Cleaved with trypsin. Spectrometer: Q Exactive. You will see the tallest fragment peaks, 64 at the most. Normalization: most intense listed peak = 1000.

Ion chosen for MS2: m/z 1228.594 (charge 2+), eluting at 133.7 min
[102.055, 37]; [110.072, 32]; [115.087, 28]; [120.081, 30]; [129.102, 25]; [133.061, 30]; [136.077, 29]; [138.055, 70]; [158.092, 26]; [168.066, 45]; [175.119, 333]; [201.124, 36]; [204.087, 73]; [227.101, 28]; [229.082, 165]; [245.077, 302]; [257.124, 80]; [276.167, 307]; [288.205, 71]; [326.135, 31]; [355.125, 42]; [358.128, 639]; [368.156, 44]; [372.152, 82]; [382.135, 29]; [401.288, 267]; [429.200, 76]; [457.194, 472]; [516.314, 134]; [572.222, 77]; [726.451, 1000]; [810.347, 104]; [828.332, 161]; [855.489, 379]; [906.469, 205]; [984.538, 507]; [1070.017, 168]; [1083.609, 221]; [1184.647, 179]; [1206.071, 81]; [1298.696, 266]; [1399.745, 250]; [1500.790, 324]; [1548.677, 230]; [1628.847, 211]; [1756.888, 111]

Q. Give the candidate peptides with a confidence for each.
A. (ac)-ADEVDQQQTTNTVEEPLDLIR [99%]

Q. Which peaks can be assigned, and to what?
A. 726.451 -> y6 | 358.128 -> b3 | 984.538 -> y8 | 457.194 -> b4 | 855.489 -> y7 | 175.119 -> y1 | 1500.790 -> y13 | 245.077 -> int(DE) | 401.288 -> y3 | 1298.696 -> y11 | 1399.745 -> y12 | 1083.609 -> y9 | 1628.847 -> y14 | 1184.647 -> y10 | 229.082 -> b2 | 828.332 -> b7 | 516.314 -> y4 | 372.152 -> int(DQQ) | 257.124 -> int(QQ) | 572.222 -> b5 | 429.200 -> a4 | 288.205 -> y2 | 102.055 -> Imm-E | 201.124 -> int(TV) | 227.101 -> int(EP) | 158.092 -> y1-NH3

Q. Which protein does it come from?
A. LSM3 homolog, U6 small nuclear RNA and mRNA degradation associated (LSM3, A0A1D5PC35), residues 2 to 22.

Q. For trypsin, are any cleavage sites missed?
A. No missed sites.